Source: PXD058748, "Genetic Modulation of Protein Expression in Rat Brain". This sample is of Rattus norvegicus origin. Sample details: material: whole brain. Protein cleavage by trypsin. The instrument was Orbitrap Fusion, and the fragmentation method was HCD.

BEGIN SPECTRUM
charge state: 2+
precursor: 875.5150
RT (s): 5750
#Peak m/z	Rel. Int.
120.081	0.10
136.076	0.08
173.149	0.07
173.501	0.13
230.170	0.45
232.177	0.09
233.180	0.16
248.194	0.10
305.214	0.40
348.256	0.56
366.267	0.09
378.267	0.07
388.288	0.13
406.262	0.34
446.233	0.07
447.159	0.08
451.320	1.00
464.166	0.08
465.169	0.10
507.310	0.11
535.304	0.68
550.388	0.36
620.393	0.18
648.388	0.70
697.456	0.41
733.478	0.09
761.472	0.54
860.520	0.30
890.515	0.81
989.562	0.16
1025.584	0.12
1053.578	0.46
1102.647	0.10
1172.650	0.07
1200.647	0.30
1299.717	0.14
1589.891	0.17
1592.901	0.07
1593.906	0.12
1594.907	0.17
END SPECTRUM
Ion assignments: 451.32 y1, 550.39 y2, 697.46 y3, 860.52 y4, 989.56 y5, 1102.65 y6, 406.26 b1, 535.30 b2, 648.39 b3, 761.47 b4, 890.52 b5, 1053.58 b6, 1200.65 b7, 1299.72 b8, 378.27 a1, 507.31 a2, 620.39 a3, 733.48 a4, 1025.58 a6, 1172.65 a7, 120.08 imm(F), 136.08 imm(Y), 305.21 intact tag
Best candidate: [TMTpro]-TELLEYFVK[TMTpro], probability 0.99
Modified residues: a TMTpro tag on the N-terminus and a TMTpro tag on K9
Precursor error: -3.2 ppm
Bonds covered: 8 of 8
From protein: E3 ubiquitin/ISG15 ligase TRIM25 (Trim25, Q6P7B3)
Residues: 464-472
Species: Rattus norvegicus
Neutral mass: 1749.015 Da
Stretches of unproven order: none